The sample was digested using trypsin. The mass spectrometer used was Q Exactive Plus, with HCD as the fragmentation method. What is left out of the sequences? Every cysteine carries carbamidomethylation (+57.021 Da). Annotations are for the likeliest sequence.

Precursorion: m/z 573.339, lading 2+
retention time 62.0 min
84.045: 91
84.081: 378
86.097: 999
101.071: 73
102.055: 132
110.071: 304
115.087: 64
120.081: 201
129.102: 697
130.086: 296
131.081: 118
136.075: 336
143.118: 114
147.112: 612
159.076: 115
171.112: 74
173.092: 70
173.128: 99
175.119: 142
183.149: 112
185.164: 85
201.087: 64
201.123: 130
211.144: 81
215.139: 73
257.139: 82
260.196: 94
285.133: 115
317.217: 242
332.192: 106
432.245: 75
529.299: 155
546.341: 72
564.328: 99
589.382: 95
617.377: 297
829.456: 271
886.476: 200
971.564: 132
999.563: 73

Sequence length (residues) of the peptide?
A total of 10 residues.

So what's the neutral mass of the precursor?
It is 1144.663 Da, since (m/z − 1.00728) × 2 gives that value.

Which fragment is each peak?
y1 (147.11), y2 (260.20), y3 (317.22), y4 (432.25), y5 (529.30), b4 (546.34), b5 (617.38), b7 (829.46), b8 (886.48), b9 (999.56), y1-H2O (129.10), y1-NH3 (130.09), a5 (589.38), a9 (971.56), precursor-H2O++ (564.33), int. GL-CO (143.12), int. GL (171.11), imm K-NH3 (84.08), imm L/I (86.10), imm Y (136.08)

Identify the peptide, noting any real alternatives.
RYILAPN[+0.9840]GLK
Confidence: very strong

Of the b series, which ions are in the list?
b4, b5, b7, b8 and b9.